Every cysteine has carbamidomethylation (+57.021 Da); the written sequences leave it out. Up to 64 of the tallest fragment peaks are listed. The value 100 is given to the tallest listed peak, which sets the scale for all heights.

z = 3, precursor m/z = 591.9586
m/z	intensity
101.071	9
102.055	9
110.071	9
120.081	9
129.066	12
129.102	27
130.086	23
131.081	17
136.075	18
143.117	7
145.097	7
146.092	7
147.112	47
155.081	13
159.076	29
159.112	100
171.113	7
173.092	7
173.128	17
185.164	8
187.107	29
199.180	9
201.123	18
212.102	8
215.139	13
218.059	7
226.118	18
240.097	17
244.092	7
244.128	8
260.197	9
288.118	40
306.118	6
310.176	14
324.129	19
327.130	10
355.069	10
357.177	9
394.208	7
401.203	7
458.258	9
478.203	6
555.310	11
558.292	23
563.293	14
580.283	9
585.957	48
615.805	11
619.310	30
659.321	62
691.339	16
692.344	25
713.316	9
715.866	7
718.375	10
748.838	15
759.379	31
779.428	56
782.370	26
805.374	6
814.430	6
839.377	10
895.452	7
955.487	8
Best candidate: QQSISDAEQRGENALK
Match confidence: 99%
PTMs: none; Formula: C71H120N24O29; Intensity explained: 33%; Bonds covered: 8 of 15; Protein match: Keratin, type II cytoskeletal 1 (KRT1, P04264); Precursor neutral mass: 1772.854 Da; Residues the ladder does not order: A7-E8, Q9-A14
Peaks accounted for:
101.07: a1
102.06: imm. E
129.10: y1-H2O
130.09: y1-NH3
147.11: y1
240.10: b2-NH3
260.20: y2
327.13: b3-NH3
458.26: y8^2
558.29: y10^2
585.96: precursor-H2O^3
615.81: y11^2
659.32: y12^2
715.87: y13^2
748.84: b14-H2O^2
759.38: y14^2
805.37: b15-H2O^2

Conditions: Sample organism: Homo sapiens. Recorded for this sample: material: colorectal tissue, microdissected cells (FFPE); clinical group: normal mucosa. Fragmentation: HCD.